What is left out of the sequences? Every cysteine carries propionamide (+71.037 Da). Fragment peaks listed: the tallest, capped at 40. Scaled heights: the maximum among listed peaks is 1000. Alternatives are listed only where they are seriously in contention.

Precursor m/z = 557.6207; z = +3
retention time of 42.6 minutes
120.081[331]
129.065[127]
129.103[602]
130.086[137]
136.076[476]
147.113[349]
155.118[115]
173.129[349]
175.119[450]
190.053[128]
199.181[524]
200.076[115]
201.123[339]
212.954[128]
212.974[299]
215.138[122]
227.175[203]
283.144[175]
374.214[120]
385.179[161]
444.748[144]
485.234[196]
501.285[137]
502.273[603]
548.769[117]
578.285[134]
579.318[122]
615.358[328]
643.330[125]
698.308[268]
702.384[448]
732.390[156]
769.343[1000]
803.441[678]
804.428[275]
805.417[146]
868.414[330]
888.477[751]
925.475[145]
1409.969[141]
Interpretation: VDRPDDAVTSLQQAR
Posterior probability: 99%
Mods: none
Elemental formula: C68H115N23O26
Precursor error: +1.1 ppm
Share of listed intensity explained: 47%
Protein match: Tetratricopeptide repeat protein 21B (TTC21B, A7MB60)
Residues: 844-858
Taxon: Bos taurus
Measured neutral mass: 1669.840 Da
Order not fixed by the main ion series: V1-D6, Q13-A14
Peak labels: {"173.129": "internal-VT-CO", "175.119": "y1", "201.123": "internal-VT", "283.144": "b5-H2O++", "374.214": "y3", "385.179": "b7++", "485.234": "b9++", "502.273": "y4", "615.358": "y5", "698.308": "b6", "702.384": "y6", "769.343": "b7", "803.441": "y7", "868.414": "b8"}

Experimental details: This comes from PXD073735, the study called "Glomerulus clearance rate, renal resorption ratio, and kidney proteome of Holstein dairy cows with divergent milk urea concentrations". Taxonomy: Bos taurus. Experimental condition: strain: German Holstein; material: kidney cortex and medulla; medium: total mixed ration, 15% crude protein. Proteolytic enzyme: trypsin. Which instrument? Q Exactive HF.